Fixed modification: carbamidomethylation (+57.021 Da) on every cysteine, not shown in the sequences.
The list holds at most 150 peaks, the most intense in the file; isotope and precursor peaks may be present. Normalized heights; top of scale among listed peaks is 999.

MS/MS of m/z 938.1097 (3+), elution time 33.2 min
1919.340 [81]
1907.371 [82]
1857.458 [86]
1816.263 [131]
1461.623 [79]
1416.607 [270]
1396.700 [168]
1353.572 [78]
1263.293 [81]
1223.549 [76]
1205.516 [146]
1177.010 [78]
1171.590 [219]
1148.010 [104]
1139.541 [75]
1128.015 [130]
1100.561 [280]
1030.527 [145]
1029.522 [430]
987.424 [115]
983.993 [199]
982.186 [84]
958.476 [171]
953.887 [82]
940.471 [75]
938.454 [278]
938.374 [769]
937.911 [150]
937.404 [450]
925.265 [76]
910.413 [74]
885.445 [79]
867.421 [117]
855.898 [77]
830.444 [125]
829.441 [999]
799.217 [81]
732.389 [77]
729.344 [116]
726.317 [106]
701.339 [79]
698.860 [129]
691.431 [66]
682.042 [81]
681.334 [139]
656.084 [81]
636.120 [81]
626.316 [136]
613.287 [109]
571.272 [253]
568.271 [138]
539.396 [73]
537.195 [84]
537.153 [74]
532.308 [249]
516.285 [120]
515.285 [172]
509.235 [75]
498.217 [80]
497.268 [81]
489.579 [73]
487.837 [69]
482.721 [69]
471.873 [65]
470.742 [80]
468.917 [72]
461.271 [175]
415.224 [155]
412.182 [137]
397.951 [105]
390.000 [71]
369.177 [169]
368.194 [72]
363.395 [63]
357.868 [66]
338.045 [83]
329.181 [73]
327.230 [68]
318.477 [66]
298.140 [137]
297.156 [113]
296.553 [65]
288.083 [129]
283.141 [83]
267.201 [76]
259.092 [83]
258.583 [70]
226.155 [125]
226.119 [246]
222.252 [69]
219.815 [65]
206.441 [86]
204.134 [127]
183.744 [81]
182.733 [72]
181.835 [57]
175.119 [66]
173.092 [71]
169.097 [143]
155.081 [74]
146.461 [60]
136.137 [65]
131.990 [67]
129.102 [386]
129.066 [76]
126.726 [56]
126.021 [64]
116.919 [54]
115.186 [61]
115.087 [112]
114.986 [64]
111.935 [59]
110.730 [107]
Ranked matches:
1) GAATEEEGTPKESEPQAAAEPAEAKEGK (prob. 0.90)
Formula: C116H186N32O49
Precursor mass error: +0.9 ppm
Backbone bonds with an ion: 12 of 27
Protein's organism: Homo sapiens
Measured neutral mass: 2811.307 Da
Annotation:
m/z 204.134: y2
m/z 461.271: y4
m/z 532.308: y5
m/z 732.389: y7
m/z 829.441: y8
m/z 415.224: y8²⁺
m/z 958.476: y9
m/z 1029.522: y10
m/z 1100.561: y11
m/z 1171.590: y12
m/z 1396.700: y14
m/z 698.860: y14²⁺
m/z 983.993: y19²⁺
m/z 129.066: b2
m/z 1416.607: b14
m/z 129.102: y1-H2O
m/z 515.285: y5-NH3
m/z 940.471: y9-H2O
m/z 470.742: y9-H2O²⁺
m/z 283.141: b4-H2O
m/z 412.182: b5-H2O
m/z 297.156: int(PQA)
m/z 298.140: int(AEP)
m/z 329.181: int(EAK)
m/z 368.194: int(PQAA)
m/z 369.177: int(AAEP)
m/z 497.268: int(PAEAK)
m/z 568.271: int(PQAAAE)
m/z 571.272: int(PKESE)
m/z 626.316: int(PAEAKE)
m/z 516.285: y5-NH3 M+1
m/z 830.444: y8 M+1
m/z 1030.527: y10 M+1

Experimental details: The biological material was derived from Homo sapiens. Experimental condition: clinical group: histologically normal; time: adult; material: frontal cortex; extract: basic reversed-phase peptide fractionation; method: basic reversed-phase fractionation, LTQ Orbitrap Elite; fraction: 01. Ions fragmented via HCD.